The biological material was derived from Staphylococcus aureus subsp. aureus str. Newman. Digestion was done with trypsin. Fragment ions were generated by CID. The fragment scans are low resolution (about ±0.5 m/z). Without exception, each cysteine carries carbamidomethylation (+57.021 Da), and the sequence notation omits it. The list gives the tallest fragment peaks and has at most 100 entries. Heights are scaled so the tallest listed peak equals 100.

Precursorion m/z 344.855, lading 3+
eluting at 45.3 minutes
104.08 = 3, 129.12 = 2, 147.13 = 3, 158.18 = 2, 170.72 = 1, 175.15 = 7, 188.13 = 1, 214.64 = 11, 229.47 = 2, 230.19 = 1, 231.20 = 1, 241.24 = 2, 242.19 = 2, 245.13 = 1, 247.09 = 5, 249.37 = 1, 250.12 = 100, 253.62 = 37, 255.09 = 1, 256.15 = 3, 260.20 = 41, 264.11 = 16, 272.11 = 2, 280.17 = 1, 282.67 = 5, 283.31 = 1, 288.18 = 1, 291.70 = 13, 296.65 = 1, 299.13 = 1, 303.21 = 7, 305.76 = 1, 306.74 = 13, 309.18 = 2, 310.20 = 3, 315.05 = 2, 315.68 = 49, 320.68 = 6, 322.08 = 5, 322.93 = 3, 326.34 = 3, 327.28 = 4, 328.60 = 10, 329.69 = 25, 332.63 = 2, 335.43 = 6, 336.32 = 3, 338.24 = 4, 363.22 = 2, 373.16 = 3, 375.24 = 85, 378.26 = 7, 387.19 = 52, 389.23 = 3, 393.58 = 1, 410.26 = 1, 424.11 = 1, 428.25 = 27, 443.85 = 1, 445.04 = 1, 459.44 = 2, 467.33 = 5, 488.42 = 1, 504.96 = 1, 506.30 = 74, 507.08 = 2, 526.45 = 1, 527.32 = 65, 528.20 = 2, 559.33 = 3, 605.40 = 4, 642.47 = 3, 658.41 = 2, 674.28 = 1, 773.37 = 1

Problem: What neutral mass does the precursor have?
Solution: M = (m/z − 1.00728) × 3 = 1031.543 Da.

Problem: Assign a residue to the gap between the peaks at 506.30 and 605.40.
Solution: A residue mass of 99.07, that of valine (V), matches the observed gap of 99.10.

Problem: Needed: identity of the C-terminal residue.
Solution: Lysine, symbol K.

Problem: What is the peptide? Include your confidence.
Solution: VRGDVMDLK (prob. 99%)

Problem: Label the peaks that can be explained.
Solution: y(1) 147.13, y(2) 260.20, y(3) 375.24, y(4) 506.30, y(4)(2+) 253.62, y(5) 605.40, y(5)(2+) 303.21, y(7)(2+) 389.23, y(8)(2+) 467.33, b(2) 256.15, b(4) 428.25, b(4)(2+) 214.64, b(5) 527.32, b(5)(2+) 264.11, b(6)(2+) 329.69, b(7)(2+) 387.19, b(6)-H2O(2+) 320.68, imm(M) 104.08, b(5) iso1 528.20